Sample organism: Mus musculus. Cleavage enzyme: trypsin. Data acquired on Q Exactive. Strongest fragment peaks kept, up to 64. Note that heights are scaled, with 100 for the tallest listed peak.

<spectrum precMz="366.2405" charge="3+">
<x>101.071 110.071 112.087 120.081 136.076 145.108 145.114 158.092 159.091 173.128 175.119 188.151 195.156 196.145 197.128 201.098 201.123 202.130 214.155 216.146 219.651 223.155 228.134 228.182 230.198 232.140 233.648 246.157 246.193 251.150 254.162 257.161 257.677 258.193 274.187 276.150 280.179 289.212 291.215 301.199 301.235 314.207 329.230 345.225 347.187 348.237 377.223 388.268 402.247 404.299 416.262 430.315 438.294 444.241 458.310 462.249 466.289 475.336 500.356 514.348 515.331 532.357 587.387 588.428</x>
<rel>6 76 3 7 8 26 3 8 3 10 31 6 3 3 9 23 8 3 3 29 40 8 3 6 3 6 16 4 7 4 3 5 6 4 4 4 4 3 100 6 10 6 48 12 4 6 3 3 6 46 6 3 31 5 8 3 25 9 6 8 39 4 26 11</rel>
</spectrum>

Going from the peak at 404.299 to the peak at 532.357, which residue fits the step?
For a gap of 128.058, the match is glutamine (Q), with residue mass 128.059.

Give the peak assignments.
y1 = 291.215, imm. H = 110.071, b2 = 329.230, y2 = 404.299, y3-NH3 = 515.331, a3 = 438.294, b1 = 216.146, whole tag = 145.108, b3 = 466.289, b3(2+) = 233.648, a2 = 301.235, y3-H2O = 514.348, int(LH-CO) = 223.155, a1 = 188.151, imm. Q = 101.071, y3 = 532.357, y1-NH3 = 274.187, int(LH) = 251.150, int(VQ) = 228.134

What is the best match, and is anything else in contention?
1) [iTRAQ4plex]-ALHVQLK[iTRAQ4plex]: almost certain